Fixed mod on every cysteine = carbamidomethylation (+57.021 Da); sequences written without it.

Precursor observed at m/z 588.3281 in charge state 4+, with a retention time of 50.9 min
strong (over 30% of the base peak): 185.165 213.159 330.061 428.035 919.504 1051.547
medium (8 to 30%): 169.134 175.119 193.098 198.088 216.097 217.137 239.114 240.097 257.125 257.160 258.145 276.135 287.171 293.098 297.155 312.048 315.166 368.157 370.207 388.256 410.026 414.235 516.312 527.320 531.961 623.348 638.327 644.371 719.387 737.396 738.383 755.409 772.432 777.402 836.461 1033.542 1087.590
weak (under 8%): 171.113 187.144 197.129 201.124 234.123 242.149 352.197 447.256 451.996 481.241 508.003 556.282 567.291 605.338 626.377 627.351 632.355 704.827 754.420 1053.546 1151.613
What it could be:
* IVGSAVVATLHTNPAFQQQLQK 0.90
PTMs: none; Error: +1.2 ppm; Share of listed intensity explained: 45%; Bonds covered: 9 of 21; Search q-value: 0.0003; Neutral mass: 2349.283 Da; Order not shown by the fragments: I1-V2, G3-V6, A8-N13, P14-A15, L20-K22
What each peak is: [(185.165, "a2"), (198.088, "internal GSA-18"), (213.159, "b2"), (216.097, "internal GSA"), (257.160, "y2-18"), (258.145, "y2-17"), (315.166, "internal VGSA"), (352.197, "internal TLH"), (370.207, "internal QQL"), (388.256, "y3"), (516.312, "y4"), (527.320, "b6"), (623.348, "b13-18^2"), (626.377, "b7"), (627.351, "y5-17"), (632.355, "b13^2"), (644.371, "y5"), (755.409, "y6-17"), (772.432, "y6"), (919.504, "y7"), (1087.590, "y9")]

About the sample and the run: The proteins underwent trypsin digestion.